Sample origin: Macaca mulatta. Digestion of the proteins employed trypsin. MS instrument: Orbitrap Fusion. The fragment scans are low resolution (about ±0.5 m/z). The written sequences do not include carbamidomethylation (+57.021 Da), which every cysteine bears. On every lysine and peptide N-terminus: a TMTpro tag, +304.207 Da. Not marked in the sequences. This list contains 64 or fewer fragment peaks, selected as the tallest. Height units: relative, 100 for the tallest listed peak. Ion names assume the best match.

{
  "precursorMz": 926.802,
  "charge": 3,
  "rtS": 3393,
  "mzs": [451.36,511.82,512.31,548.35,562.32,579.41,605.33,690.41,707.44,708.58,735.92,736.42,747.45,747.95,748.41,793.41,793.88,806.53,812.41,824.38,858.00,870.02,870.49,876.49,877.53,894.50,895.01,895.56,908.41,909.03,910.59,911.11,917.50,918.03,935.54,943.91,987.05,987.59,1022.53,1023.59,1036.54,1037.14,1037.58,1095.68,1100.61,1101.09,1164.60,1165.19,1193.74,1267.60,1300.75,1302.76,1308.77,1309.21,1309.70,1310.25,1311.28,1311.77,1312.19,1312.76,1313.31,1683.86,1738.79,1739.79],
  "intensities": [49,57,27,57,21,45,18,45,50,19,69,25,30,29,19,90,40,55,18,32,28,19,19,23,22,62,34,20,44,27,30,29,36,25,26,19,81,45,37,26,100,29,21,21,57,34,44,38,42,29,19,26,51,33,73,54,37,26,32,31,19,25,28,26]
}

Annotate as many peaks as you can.
451.36  y1
548.35  b4++
562.32  y2-NH3
579.41  y2
707.44  y3
708.58  y3 isotope
735.92  b7++
793.41  b8++
806.53  y4
858.00  b9++
935.54  y5
987.05  b11++
1036.54  b12++
1095.68  b4
1100.61  b13++
1164.60  b14++
1193.74  y7
1308.77  y8
1683.86  y11

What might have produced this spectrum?
NKEDMEDDEEEVQQK - 99%

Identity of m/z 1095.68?
m/z 1095.68 = b4; the first 4 residues (NKED), charge 1+.